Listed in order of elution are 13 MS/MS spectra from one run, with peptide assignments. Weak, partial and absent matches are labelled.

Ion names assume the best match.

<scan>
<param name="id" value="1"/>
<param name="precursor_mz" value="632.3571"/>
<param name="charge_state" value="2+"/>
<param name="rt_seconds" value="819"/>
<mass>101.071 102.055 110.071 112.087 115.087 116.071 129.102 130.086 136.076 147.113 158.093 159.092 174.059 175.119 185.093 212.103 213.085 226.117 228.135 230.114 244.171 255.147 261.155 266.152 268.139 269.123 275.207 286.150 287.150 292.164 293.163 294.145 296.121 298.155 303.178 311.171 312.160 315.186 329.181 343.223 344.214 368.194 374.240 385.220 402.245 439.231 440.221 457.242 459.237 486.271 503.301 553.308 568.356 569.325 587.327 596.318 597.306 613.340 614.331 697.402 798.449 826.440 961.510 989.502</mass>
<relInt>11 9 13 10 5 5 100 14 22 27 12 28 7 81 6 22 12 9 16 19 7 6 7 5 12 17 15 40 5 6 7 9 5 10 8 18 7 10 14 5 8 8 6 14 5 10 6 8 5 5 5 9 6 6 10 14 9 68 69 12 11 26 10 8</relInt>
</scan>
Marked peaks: y1 at 147.113, y2 at 275.207, b5 at 568.356, b6 at 697.402, b7 at 826.440, b8 at 989.502, y1-H2O at 129.102, y1-NH3 at 130.086, a7 at 798.449, a8 at 961.510, imm Q at 101.071, imm E at 102.055, imm R-NH3 at 112.087, imm Y at 136.076
Best match: RIQGIEEYKK (0.90)
Taxon: Mus musculus

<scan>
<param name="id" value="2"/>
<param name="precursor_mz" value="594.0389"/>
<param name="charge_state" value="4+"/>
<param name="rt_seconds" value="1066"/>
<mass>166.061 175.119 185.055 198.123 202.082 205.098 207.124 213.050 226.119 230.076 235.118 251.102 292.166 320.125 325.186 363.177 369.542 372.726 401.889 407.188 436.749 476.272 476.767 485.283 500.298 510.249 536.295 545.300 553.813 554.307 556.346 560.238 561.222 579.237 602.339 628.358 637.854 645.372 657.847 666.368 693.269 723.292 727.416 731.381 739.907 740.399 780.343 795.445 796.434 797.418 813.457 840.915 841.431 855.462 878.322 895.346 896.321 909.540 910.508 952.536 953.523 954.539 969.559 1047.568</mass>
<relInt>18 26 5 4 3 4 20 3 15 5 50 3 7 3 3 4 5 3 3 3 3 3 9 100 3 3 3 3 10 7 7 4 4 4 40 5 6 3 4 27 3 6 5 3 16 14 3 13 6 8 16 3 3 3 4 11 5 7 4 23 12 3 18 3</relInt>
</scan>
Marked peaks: y1 at 175.119, y5 at 645.372, y6 2+ at 372.726, y7 2+ at 436.749, y8 at 969.559, y8 2+ at 485.283, y9 2+ at 553.813, y9 3+ at 369.542, y10 2+ at 602.339, y10 3+ at 401.889, y11 2+ at 637.854, y12 2+ at 666.368, y13 2+ at 739.907, y14 2+ at 797.418, y15 2+ at 840.915, b5 at 579.237, b8 at 895.346, y4-NH3 at 500.298, y5-NH3 at 628.358, y6-NH3 at 727.416, y8-NH3 at 952.536, y8-H2O 2+ at 476.272, y8-NH3 2+ at 476.767, y9-NH3 2+ at 545.300, y12-NH3 2+ at 657.847, y13-NH3 2+ at 731.381, b5-H2O at 561.222, b8-NH3 at 878.322, internal-PQ-CO at 198.123, internal-NS at 202.082, internal-FG at 205.098, internal-PH-CO at 207.124, internal-PQ at 226.119, internal-DN at 230.076, internal-PH at 235.118, internal-YK at 292.166, internal-DFG at 320.125, internal-PQV at 325.186, internal-HPQ at 363.177
Best match: GDYKDNSDFGAPHPQVQSVRR (0.99)
Taxon: Mus musculus

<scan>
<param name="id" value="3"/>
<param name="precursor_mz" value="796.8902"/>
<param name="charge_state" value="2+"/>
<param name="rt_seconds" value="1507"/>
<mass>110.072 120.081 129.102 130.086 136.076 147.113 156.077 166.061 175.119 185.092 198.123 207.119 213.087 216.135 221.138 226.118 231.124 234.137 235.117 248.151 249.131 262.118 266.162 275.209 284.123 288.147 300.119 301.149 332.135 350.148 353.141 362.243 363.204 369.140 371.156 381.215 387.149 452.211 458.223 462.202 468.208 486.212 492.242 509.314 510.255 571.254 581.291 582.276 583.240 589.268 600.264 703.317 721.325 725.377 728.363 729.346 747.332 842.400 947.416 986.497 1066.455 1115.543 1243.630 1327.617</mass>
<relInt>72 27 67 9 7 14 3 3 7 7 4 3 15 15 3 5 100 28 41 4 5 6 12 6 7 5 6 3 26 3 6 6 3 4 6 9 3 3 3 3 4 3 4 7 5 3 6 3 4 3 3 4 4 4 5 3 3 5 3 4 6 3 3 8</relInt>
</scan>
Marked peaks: y1 at 147.113, y2 at 275.209, y3 at 362.243, y4 at 509.314, y6 at 725.377, y8 at 986.497, y11 at 1243.630, y13 2+ at 728.363, b2 at 235.117, b3 at 350.148, b7 at 721.325, y1-H2O at 129.102, y1-NH3 at 130.086, b3-H2O at 332.135, b6-H2O at 589.268, b7-H2O at 703.317, b10-H2O at 1066.455, internal-PDA at 284.123, internal-SVN at 301.149, internal-FSK at 363.204, internal-PDAS at 371.156, imm H at 110.072, imm F at 120.081
Best match: HPDASVNFSEFSKK (0.60) / KHPDSSVNFAEFSK (0.40)
The evidence is split between these peptides.

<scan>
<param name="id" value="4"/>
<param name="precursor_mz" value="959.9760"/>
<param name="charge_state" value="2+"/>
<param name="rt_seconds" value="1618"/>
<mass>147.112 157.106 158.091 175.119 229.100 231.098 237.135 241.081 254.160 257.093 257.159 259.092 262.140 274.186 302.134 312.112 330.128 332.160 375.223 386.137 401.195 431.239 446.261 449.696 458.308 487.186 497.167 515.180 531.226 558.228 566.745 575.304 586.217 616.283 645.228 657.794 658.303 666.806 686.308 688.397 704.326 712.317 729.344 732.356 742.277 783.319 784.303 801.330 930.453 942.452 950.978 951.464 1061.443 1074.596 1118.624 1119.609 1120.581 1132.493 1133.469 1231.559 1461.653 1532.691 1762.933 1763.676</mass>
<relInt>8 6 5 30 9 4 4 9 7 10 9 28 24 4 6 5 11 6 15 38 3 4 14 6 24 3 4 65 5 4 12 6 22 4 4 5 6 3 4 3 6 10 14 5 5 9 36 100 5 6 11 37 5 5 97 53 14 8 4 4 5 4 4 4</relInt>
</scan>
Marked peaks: y1 at 175.119, y2 at 274.186, y4 at 458.308, y6 at 688.397, y10 at 1118.624, b2 at 254.160, b6 at 686.308, b7 at 801.330, b8 2+ at 449.696, b9 at 1061.443, b9 2+ at 531.226, b10 at 1132.493, b10 2+ at 566.745, b11 at 1231.559, b11 2+ at 616.283, b12 2+ at 666.806, b13 at 1461.653, b14 at 1532.691, y1-NH3 at 158.091, y2-NH3 at 257.159, b2-NH3 at 237.135, b7-H2O at 783.319, b7-NH3 at 784.303, b10-NH3 2+ at 558.228, b12-H2O 2+ at 657.794, b12-NH3 2+ at 658.303, p-H2O 2+ at 950.978, p-NH3 2+ at 951.464, internal-TE at 231.098, internal-TEA at 302.134, internal-PYA at 332.160, internal-PSANC(cam)D at 645.228
Best match: RPSANC(cam)DPYAVTEAIVR (0.99)

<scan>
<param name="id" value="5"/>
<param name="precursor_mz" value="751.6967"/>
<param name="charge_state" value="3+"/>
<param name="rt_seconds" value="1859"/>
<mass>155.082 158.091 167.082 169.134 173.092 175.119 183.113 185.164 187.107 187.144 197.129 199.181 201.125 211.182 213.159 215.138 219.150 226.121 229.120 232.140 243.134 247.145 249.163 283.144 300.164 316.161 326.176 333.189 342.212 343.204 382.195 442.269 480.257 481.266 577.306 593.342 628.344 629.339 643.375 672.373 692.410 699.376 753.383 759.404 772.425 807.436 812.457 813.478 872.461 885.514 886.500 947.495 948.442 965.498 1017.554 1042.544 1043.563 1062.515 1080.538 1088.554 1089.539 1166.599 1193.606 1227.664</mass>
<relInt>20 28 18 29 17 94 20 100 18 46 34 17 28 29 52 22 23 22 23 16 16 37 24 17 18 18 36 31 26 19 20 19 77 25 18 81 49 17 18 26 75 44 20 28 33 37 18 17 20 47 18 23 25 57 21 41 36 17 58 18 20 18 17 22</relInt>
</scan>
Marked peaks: y1 at 175.119, y2 at 232.140, y3 at 333.189, y4 at 480.257, y5 at 593.342, y6 at 692.410, y7 at 807.436, y9 at 965.498, y10 at 1080.538, y11 at 1193.606, b2 at 213.159, y1-NH3 at 158.091, y3-NH3 at 316.161, y9-H2O at 947.495, y10-H2O at 1062.515, a2 at 185.164
Best match: IVEMGDENATLDGTDVLFTGR (0.99)
Taxon: Mus musculus

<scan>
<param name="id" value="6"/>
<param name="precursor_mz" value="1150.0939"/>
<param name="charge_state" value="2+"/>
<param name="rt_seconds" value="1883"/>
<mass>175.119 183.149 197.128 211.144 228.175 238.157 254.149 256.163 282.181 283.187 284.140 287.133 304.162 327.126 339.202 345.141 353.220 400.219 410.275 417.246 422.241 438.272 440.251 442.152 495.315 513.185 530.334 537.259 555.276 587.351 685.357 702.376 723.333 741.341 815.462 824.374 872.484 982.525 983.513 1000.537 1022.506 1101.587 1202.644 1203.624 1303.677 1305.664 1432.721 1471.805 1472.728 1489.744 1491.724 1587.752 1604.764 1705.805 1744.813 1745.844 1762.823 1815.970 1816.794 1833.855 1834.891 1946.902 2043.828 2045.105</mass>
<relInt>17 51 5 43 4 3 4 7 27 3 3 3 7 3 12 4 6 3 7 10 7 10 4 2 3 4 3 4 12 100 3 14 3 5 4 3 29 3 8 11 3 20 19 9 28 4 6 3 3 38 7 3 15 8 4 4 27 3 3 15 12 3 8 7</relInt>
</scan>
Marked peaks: y1 at 175.119, y2 at 304.162, y3 at 417.246, y4 at 530.334, y5 at 587.351, y6 at 702.376, y7 at 815.462, y8 at 872.484, y9 at 1000.537, y10 at 1101.587, y11 at 1202.644, y12 at 1303.677, y13 at 1432.721, y14 at 1489.744, y15 at 1604.764, y16 at 1705.805, y17 at 1762.823, y18 at 1833.855, y20 2+ at 1022.506, b3 at 256.163, b4 at 353.220, y2-NH3 at 287.133, y3-NH3 at 400.219, y6-NH3 at 685.357, y9-H2O at 982.525, y9-NH3 at 983.513, y14-NH3 at 1472.728, y15-NH3 at 1587.752, y17-H2O at 1744.813, y17-NH3 at 1745.844, b3-H2O at 238.157, a3 at 228.175, internal-PL-CO at 183.149, internal-VP at 197.128, internal-PL at 211.144, internal-PLA at 282.181, internal-PLAG at 339.202, internal-AGTD at 345.141, internal-PLAGT at 440.251, internal-PLAGTD at 555.276
Best match: GVVPLAGTDGETTTQGLDGLLER (0.99)
Taxon: Mus musculus

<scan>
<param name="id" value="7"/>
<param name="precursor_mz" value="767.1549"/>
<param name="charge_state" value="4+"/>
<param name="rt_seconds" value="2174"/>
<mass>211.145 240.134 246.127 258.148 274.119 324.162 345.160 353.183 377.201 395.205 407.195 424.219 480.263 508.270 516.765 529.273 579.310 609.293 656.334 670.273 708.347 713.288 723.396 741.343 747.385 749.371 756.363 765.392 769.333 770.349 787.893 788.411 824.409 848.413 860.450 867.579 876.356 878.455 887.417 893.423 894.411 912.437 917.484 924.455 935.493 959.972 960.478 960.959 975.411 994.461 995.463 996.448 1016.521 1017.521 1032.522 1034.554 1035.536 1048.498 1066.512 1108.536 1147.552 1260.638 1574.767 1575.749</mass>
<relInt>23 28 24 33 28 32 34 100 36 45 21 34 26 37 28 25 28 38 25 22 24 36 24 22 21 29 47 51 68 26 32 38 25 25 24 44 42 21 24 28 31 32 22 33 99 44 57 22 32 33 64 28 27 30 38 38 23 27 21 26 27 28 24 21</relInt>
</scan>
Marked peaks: y3 at 377.201, y7 at 747.385, y9 at 1032.522, y9 2+ at 516.765, y10 at 1147.552, y11 at 1260.638, y14 at 1574.767, y14 2+ at 787.893, y16 2+ at 924.455, y17 2+ at 959.972, y18 2+ at 1016.521, y27 3+ at 960.478, b3 at 324.162, b4 at 395.205, b6 at 579.310, b8 at 765.392, b9 at 878.455, b10 at 935.493, b11 at 1034.554, b20 2+ at 1017.521, y2-H2O at 258.148, b9-H2O at 860.450, b10-H2O at 917.484, internal-IAC(cam) at 345.160
Best match: VSHALAEGLGVIAC(cam)IGEKLDEREAGITEK (0.90)
Taxon: Mus musculus

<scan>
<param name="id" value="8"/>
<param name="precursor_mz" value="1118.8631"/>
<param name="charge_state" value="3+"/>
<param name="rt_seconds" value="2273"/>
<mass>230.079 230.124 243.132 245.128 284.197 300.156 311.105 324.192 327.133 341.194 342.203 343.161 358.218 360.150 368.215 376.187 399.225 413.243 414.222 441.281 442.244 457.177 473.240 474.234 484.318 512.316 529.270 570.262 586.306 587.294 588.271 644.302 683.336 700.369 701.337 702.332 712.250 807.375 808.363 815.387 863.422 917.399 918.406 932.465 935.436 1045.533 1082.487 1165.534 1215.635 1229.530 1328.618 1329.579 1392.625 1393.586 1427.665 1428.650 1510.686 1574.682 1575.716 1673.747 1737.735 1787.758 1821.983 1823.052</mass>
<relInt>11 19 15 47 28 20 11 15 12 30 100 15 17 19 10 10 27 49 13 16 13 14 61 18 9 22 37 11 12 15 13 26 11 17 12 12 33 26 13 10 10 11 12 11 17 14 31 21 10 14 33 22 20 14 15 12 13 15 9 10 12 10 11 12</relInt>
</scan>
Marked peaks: y3 at 341.194, y4 at 442.244, y5 at 529.270, y6 at 644.302, y7 at 807.375, y8 at 935.436, y9 at 1082.487, y10 at 1229.530, b3 at 342.203, b5 at 512.316, y8-H2O at 917.399, y8-NH3 at 918.406, y10-CH4SO at 1165.534, y12-CH4SO at 1427.665, b3-H2O at 324.192, a5 at 484.318, internal-IVA at 284.197, internal-NDP at 327.133, internal-IND at 343.161, internal-FID at 376.187, internal-EIVA at 413.243, internal-DPFI at 473.240, internal-PFIDLN at 700.369
Best match: VEIVAINDPFIDLNYM(ox)VYM(ox)FQYDSTHGK (0.90)

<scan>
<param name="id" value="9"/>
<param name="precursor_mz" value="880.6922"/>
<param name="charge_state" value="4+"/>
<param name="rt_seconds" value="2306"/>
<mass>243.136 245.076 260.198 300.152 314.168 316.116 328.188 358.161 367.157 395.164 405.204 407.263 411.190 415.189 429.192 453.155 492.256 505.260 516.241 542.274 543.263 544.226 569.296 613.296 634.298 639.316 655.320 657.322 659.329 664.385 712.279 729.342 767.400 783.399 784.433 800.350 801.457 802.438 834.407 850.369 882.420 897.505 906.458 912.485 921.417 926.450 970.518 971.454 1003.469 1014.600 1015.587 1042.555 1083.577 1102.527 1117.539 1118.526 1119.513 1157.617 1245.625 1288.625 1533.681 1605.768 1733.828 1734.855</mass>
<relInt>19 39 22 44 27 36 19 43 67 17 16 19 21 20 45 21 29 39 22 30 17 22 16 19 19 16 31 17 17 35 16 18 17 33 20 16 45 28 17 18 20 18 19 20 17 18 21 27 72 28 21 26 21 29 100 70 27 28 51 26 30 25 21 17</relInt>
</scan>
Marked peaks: y2 at 260.198, y3 at 407.263, y7 at 801.457, y10 at 1157.617, y14 at 1605.768, b3 at 300.152, b4 at 415.189, b5 at 544.226, b6 at 657.322, y7-NH3 at 784.433, y8-NH3 at 912.485
Best match: DLADELALVDVM(ox)EDKLKGEMMDLQHGSLFLK (0.75) / DLADELALVDVMEDKLKGEMM(ox)DLQHGSLFLK (0.05) / DLADELALVDVMEDKLKGEM(ox)MDLQHGSLFLK (0.05)
Localization is not certain.
Taxon: Mus musculus

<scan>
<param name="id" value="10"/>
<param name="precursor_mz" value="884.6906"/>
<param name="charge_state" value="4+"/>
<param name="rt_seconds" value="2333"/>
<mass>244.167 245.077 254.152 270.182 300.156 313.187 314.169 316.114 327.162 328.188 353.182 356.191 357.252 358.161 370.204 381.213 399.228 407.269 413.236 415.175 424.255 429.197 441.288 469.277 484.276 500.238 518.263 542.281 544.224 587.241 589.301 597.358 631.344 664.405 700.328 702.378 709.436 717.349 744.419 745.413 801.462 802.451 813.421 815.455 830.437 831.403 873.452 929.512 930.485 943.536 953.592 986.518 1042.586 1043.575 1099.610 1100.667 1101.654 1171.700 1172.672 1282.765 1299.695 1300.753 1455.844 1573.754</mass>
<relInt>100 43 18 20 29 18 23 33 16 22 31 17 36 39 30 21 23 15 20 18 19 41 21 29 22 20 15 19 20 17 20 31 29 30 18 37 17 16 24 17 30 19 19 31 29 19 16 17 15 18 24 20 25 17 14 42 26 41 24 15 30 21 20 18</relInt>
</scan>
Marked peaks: y3 at 407.269, y6 at 664.405, y7 at 801.462, y8 at 929.512, y9 at 1042.586, b3 at 300.156, b4 at 415.175, b5 at 544.224, b18 2+ at 986.518
Best match: DLADELALVDVM(ox)EDKLKGEMM(ox)DLQHGSLFLK (0.30) / DLADELALVDVMEDKLKGEM(ox)M(ox)DLQHGSLFLK (0.30) / DLADELALVDVM(ox)EDKLKGEM(ox)MDLQHGSLFLK (0.25)
Localization is not certain.
Taxon: Mus musculus

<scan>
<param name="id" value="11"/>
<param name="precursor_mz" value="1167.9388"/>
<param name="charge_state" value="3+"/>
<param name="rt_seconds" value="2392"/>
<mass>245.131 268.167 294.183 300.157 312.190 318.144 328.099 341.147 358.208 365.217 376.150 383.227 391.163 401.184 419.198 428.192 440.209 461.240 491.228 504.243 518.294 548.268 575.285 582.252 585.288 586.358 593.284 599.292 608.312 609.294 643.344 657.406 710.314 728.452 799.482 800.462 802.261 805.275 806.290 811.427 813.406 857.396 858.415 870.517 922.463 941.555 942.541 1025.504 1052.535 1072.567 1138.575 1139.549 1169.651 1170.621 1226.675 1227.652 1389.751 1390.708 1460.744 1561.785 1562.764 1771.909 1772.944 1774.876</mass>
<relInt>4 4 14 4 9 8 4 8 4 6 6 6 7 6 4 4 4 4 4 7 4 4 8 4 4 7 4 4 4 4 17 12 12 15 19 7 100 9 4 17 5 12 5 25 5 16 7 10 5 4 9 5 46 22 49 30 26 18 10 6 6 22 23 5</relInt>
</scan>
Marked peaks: y6 at 586.358, y7 at 657.406, y8 at 728.452, y9 at 799.482, y10 at 870.517, y11 at 941.555, y13 at 1169.651, y14 at 1226.675, y15 at 1389.751, y16 at 1460.744, y17 at 1561.785, b6 at 593.284, b4-H2O at 391.163, b5-H2O at 504.243, b6-H2O at 575.285, internal-PLT-H2O at 294.183, internal-PLT at 312.190, internal-PGY at 318.144, internal-PLTA at 383.227, internal-PGYTYQ at 710.314
Best match: SYTGLAPGYTYQFPAIPLTAYGPMAAAAAAAAVVR (0.90)
Taxon: Mus musculus

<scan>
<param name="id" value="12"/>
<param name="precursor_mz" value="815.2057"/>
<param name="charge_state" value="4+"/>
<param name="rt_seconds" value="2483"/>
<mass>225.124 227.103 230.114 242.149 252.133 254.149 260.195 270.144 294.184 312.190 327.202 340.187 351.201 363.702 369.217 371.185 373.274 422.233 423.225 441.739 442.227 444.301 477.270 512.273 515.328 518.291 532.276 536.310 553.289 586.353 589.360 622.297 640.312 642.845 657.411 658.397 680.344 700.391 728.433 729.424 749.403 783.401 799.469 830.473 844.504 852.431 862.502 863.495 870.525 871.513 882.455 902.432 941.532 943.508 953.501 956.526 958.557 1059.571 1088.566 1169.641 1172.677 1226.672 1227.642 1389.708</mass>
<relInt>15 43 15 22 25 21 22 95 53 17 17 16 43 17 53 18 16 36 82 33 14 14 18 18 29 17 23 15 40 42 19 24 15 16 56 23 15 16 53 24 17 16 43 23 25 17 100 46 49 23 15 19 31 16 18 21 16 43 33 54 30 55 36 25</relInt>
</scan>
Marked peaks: y4 at 444.301, y5 at 515.328, y7 at 657.411, y8 at 728.433, y9 at 799.469, y10 at 870.525, y13 at 1169.641, y14 at 1226.672, y15 at 1389.708, b6 at 553.289, b9 at 862.502, b9-H2O at 844.504, b10-H2O at 941.532, internal-AAV at 242.149, internal-PLT at 312.190, internal-LPE at 340.187, internal-PELTA at 512.273, internal-PVLPE at 536.310
Best match: SPLPSAPVLPELTAIPLTAYGPMAAAAAAAAVVR (0.90)
Taxon: Mus musculus

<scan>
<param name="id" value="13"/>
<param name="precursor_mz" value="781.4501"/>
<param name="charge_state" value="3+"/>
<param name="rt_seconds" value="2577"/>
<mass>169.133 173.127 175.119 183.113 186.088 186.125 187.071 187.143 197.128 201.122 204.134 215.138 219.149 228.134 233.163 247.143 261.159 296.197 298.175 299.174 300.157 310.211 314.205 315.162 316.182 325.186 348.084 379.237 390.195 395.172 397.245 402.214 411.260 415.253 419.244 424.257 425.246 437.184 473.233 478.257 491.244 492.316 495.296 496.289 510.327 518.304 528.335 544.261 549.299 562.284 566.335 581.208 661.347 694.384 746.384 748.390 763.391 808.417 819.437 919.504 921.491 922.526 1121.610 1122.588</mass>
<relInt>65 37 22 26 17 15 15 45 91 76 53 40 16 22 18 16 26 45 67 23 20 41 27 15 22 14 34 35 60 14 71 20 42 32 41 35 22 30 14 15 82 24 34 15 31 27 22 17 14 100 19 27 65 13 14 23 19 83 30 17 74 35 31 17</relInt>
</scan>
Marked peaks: y2 at 204.134, y4 at 390.195, y5 at 491.244, y6 at 562.284, y7 at 661.347, y8 at 808.417, y9 at 921.491, y11 at 1121.610, b2 at 201.122, b3 at 314.205, b4 at 415.253, b5 at 528.335, y3-H2O at 315.162, y5-H2O at 473.233, y6-H2O at 544.261, b2-H2O at 183.113, b3-H2O at 296.197, b4-H2O at 397.245, b5-H2O at 510.327, a2 at 173.127, internal-PV-CO at 169.133, internal-NA at 186.088, internal-GE at 187.071, internal-TL-CO at 187.143, internal-PV at 197.128, internal-TL at 215.138, internal-FV-CO at 219.149, internal-LN at 228.134, internal-IF-CO at 233.163, internal-FV at 247.143, internal-IF at 261.159, internal-LPV at 310.211, internal-TLPV at 411.260
Best match: VTLTLPVLNAAQSIIFVATGEGK (0.99)
Taxon: Mus musculus

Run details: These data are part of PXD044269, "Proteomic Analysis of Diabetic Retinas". The sample was obtained from Mus musculus. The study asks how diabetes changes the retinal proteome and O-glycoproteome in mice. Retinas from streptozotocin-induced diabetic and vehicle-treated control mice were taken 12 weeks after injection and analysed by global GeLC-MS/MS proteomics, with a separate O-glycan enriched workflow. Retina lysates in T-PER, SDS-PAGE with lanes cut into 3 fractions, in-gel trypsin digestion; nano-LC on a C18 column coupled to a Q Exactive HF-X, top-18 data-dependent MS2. Recorded for this sample: strain: C57BL/6J; material: retina; extract: global proteome (no glycan enrichment). Cleaved with trypsin. Frag. method: HCD.